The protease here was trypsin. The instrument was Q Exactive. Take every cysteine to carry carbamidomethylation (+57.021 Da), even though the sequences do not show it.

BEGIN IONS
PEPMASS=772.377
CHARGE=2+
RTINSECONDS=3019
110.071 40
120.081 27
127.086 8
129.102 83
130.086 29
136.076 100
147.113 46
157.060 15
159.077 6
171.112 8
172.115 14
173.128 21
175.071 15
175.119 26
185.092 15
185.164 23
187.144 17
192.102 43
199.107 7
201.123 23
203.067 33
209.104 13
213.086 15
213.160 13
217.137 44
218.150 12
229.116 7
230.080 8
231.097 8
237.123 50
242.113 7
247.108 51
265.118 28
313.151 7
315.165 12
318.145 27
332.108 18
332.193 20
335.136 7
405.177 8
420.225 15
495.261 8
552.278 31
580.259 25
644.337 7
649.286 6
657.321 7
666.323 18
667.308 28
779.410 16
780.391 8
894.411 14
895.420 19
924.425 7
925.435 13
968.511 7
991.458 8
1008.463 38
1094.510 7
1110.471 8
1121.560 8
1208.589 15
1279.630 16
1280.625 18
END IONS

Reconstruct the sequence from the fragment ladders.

The neutral mass of the precursor (m/z 772.377, 2+) is 1542.739 Da.

For the y series, read from the C-terminus and start from water plus a proton (19.018):
y1 147.113: +128.095 = K
y2 218.150: +71.037 = A
y3 332.193: +114.043 = N
y4 495.261: +163.068 = Y
y5 552.278: +57.017 = G
y6 666.323: +114.045 = N
y7 779.410: +113.087 = L/I
y? 1121.560: +342.150 = unidentified residues
y? 1208.589: +87.029 = S
y? 1279.630: +71.041 = A
What remains between the final y ion and the whole peptide (MH+)? 264.12 = a gap that may be T + Y (this step gives no order)

Combined: {264.12}AS{342.150}LNGYNAK. These steps give only the mass of each gap. Leu and Ile weigh the same, so both are written L.

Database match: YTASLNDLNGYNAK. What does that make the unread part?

YT accounts for the 264.12 gap (calc. 264.111).
LND accounts for the 342.150 gap (calc. 342.154).
Total: 1542.731 Da calculated, 1542.739 Da from the precursor.

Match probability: 99%
Explained peaks: 147.113 -> y1; 218.150 -> y2; 332.193 -> y3; 495.261 -> y4; 552.278 -> y5; 666.323 -> y6; 779.410 -> y7; 1121.560 -> y10; 1208.589 -> y11; 1279.630 -> y12; 265.118 -> b2; 129.102 -> y1-H2O; 130.086 -> y1-NH3; 201.123 -> y2-NH3; 315.165 -> y3-NH3; 991.458 -> y9-NH3; 247.108 -> b2-H2O; 318.145 -> b3-H2O; 405.177 -> b4-H2O; 237.123 -> a2; 159.077 -> int(AS); 229.116 -> int(DL); 335.136 -> int(NGY); 136.076 -> imm Y; 1280.625 -> y12+i